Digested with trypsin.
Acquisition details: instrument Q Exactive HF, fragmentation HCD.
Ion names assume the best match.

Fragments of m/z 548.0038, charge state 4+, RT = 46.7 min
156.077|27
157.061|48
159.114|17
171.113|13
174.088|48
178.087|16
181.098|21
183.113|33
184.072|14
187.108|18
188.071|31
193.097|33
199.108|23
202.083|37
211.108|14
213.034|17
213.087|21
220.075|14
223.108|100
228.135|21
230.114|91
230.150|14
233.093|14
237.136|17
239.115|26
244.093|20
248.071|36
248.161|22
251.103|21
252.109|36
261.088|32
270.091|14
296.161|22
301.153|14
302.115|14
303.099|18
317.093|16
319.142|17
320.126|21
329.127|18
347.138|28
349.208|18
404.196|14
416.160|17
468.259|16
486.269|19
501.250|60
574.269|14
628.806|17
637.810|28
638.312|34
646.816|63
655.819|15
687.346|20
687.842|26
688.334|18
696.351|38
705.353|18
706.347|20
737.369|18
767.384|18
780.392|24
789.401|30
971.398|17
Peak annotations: nothing assigned
Peptide matches: no confident match
Measured neutral mass: 2187.986 Da